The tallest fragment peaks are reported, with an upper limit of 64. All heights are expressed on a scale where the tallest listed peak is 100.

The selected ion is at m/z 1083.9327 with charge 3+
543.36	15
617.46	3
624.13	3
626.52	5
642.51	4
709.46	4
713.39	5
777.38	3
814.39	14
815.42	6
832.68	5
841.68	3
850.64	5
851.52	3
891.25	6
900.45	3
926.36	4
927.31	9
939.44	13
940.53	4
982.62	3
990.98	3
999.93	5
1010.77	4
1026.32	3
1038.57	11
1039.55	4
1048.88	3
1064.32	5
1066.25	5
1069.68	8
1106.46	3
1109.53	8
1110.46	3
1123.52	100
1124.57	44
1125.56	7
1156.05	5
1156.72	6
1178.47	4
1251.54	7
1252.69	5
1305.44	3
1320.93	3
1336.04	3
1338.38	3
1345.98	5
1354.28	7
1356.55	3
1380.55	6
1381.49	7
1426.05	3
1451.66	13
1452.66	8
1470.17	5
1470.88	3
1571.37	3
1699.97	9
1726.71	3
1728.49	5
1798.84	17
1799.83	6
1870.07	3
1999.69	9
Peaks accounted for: 543.36 is y5, 713.39 is y7, 814.39 is y8, 815.42 is y8 isotope, 850.64 is b16++, 927.31 is y9, 939.44 is b9, 940.53 is b9 isotope, 999.93 is b19++, 1038.57 is b10, 1039.55 is b10 isotope, 1109.53 is b11, 1110.46 is b11 isotope, 1123.52 is y11, 1124.57 is y11 isotope, 1156.05 is y22++, 1178.47 is b12-H2O, 1251.54 is y12, 1252.69 is y12 isotope, 1354.28 is b26++, 1356.55 is b13, 1380.55 is y13, 1451.66 is y14, 1699.97 is b16, 1798.84 is b17, 1799.83 is b17 isotope
Peptide call: SVLTPLRGDVASC[Carbamidomethyl]NTQVAEKPVLTAVPGITR
Conf.: high
Mass error: +6.5 ppm
Bond coverage: 13 of 30
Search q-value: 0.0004
Protein match: Zinc finger CCCH domain-containing protein 11A (ZC3H11A, O75152)
Location: 576-606
Residues whose order the peaks leave open: S1-D9, S12-C13, N14-Q16, P21-V22, A25-V26, P27-R31

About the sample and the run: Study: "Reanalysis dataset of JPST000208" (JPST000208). The sample was sourced from Homo sapiens. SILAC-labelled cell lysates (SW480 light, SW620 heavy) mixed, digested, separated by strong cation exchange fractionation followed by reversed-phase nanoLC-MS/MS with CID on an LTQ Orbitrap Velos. The sample: material: cultured cells; health: colorectal cancer; mixed cell lines: SW480 (non-metastatic) and SW620 (metastatic). Peptides were generated by digestion with trypsin. Acquisition instrument: LTQ Orbitrap Velos. Expect fragment mass errors of up to 0.5 m/z.